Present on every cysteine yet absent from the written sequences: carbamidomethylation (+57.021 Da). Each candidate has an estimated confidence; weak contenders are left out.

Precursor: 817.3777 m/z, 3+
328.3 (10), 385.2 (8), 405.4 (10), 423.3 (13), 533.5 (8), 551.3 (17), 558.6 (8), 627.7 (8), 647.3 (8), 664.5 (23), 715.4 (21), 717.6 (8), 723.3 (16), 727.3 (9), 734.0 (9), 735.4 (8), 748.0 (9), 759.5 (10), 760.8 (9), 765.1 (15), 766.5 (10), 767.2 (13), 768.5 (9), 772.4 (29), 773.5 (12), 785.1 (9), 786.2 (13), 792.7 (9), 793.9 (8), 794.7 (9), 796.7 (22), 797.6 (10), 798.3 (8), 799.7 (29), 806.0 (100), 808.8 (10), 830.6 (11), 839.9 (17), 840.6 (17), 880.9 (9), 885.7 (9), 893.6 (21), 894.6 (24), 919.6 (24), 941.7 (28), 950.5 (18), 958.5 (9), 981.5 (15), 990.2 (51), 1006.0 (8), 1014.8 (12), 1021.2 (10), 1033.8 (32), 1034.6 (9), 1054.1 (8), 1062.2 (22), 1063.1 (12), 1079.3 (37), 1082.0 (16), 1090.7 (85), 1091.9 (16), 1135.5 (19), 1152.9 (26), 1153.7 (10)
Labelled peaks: 1090.7 -> y(19)^2+ | 990.2 -> y(16)^2+ | 1079.3 -> b(19)^2+ | 1033.8 -> y(17)^2+ | 772.4 -> b(8) | 919.6 -> b(9) | 664.5 -> y(5) | 1062.2 -> y(18)^2+ | 715.4 -> b(13)^2+ | 893.6 -> y(7) | 950.5 -> b(17)^2+ | 839.9 -> y(13)^2+ | 551.3 -> y(4) | 423.3 -> y(3) | 773.5 -> b(8) M+1 | 766.5 -> y(12)^2+ | 328.3 -> b(3) | 792.7 -> y(6) | 385.2 -> b(4)
Potential peptides:
1. (fo)-IEGGSSNVFSM(ox)FEQTQIQEFK [probable, 85%]
2. other [unlikely, 15%]
Theoretical neutral mass: 2449.1108 Da
Precursor mass error: +0.2 ppm
Matched intensity: 42%
Backbone bonds with an ion: 13 of 20
Precursor neutral mass: 2449.111 Da
Order not shown by the fragments: I1-E2, S6-V8, S10-E13, F20-K21

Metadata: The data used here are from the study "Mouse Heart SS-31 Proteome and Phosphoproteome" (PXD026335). The analysed material came from Mus musculus. The study asks how aging changes the heart proteome and phosphoproteome in mice, and whether the mitochondria-targeted peptide elamipretide (SS-31) reverses these changes. Hearts from young mice, old mice, and old mice treated with elamipretide for 8 weeks were analysed by label-free shotgun proteomics. The sample: material: heart; extract: phosphopeptide enrichment (Fe-IMAC); method: LTQ Orbitrap Velos, CID ion trap MS/MS. The protein sample was treated with trypsin for digestion. Fragmentation = CID. Fragments were measured at unit resolution, so match them within 0.5 m/z.